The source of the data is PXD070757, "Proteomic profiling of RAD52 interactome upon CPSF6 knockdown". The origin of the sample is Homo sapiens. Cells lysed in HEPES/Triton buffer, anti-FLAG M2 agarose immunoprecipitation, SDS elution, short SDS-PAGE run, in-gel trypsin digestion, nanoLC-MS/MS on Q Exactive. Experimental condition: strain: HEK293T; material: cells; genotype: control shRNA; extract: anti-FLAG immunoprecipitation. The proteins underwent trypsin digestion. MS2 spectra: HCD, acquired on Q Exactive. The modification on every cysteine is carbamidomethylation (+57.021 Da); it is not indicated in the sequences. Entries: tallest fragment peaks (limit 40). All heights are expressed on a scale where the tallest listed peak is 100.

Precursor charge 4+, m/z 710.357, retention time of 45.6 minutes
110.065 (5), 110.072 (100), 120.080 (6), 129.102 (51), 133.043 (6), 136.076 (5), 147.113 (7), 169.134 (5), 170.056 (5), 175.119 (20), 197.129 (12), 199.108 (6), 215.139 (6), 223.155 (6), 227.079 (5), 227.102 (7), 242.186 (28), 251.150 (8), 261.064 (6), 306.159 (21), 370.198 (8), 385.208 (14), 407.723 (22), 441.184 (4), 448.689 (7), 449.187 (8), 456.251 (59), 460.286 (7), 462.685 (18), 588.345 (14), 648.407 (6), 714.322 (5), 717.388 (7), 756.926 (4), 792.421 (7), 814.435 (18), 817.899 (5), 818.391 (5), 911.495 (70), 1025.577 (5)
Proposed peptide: (+43.01)-GCGPEKDHVYLQLHHLPPEQLATR, 0.35; or another sequence or form, 0.65
Interpreted peaks: 110.07 (immonium H), 133.04 (immonium C(cam)), 136.08 (immonium Y), 175.12 (y1), 199.11 (int PE-CO), 223.16 (int LH-CO), 227.10 (int PE), 251.15 (int LH), 261.06 (b2), 407.72 (y7(2+)), 456.25 (y8(2+)), 460.29 (y4), 462.69 (b8(2+)), 588.35 (y5), 714.32 (b12(2+)), 717.39 (y6), 814.44 (y7), 911.50 (y8)